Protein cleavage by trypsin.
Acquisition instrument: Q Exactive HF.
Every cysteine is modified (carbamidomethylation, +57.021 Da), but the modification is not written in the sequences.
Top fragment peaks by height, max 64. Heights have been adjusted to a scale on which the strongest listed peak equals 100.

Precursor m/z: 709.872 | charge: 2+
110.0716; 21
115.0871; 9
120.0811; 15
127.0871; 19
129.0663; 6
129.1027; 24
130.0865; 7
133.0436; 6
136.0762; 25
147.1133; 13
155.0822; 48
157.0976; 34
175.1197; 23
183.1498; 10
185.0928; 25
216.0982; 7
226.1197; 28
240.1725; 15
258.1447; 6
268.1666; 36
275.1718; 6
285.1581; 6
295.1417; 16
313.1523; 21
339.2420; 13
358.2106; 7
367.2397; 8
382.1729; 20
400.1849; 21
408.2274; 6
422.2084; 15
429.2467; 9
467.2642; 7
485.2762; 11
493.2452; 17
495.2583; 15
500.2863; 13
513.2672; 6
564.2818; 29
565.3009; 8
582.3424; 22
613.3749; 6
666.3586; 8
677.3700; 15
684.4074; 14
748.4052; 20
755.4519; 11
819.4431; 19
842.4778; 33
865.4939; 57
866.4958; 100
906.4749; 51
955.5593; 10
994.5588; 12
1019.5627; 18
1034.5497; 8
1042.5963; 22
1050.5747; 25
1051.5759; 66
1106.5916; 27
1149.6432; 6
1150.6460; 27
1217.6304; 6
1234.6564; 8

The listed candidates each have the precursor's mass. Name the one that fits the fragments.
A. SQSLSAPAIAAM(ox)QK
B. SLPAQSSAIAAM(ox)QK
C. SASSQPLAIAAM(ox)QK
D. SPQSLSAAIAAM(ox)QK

D - SPQSLSAAIAAM(ox)QK. Matched b and y ions: 9 for A, 8 for B, 8 for C and 17 for D.

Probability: 99%
Peak assignments:
y1-H2O: 129.10
y1-NH3: 130.09
y1: 147.11
a2: 157.10
b2: 185.09
y2-NH3: 258.14
y2: 275.17
a3: 285.16
b3-H2O: 295.14
b3: 313.15
y3-CH4SO: 358.21
b4-H2O: 382.17
b4: 400.18
y3: 422.21
y4-CH4SO: 429.25
a5: 485.28
y4: 493.25
b5-H2O: 495.26
y5-CH4SO: 500.29
b5: 513.27
y5: 564.28
y13++: 666.36
y6: 677.37
y7-CH4SO: 684.41
y7: 748.41
y8: 819.44
y9-CH4SO: 842.48
y9: 906.47
y10-CH4SO: 955.56
y10: 1019.56
y11-CH4SO: 1042.60
y11: 1106.59
y12-NH3: 1217.63
y12: 1234.66